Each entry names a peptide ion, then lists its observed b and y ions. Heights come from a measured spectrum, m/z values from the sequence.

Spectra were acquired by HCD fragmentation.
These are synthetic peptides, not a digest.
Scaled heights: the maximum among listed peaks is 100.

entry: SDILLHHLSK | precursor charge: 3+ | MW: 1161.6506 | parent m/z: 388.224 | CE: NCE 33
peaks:
147.113;91 y1
203.066;58 b2
234.145;49 y2
242.648;11 y4^2+
311.177;70 y5^2+
316.150;19 b3
347.229;24 y3
367.719;65 y6^2+
424.261;81 y7^2+
480.803;37 y8^2+
484.288;92 y4
621.347;100 y5
734.431;63 y6
847.515;31 y7
$$$$

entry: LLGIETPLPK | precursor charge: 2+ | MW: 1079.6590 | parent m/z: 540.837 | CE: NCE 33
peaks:
147.113;3 y1
227.175;33 b2
244.166;37 y2
284.197;19 b3
357.250;1 y3
397.281;1 b4
399.242;1 y7^2+
427.753;1 y8^2+
454.302;22 y4
484.295;2 y9^2+
526.324;1 b5
555.350;14 y5
627.371;1 b6
684.393;23 y6
724.424;2 b7
797.477;8 y7
837.508;2 b8
854.498;100 y8
967.582;11 y9
$$$$

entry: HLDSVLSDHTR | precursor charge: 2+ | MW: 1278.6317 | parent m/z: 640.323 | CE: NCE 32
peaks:
175.119;96 y1
251.150;81 b2
366.177;16 b3
413.226;39 y3
552.278;29 b5
615.284;15 y5
728.369;25 y6
867.421;35 b8
914.469;43 y8
1029.496;100 y9
1142.580;35 y10
$$$$

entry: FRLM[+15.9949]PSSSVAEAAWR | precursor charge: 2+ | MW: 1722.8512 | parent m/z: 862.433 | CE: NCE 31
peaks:
175.119;100 y1
304.177;31 b2
361.198;9 y2
417.261;6 b3
432.235;4 y3
503.272;50 y4
511.260;4 b9^2+
564.296;7 b4
580.788;11 y11^2+
632.315;5 y5
703.352;12 y6
748.381;8 b6
788.899;4 y14^2+
802.421;11 y7
$$$$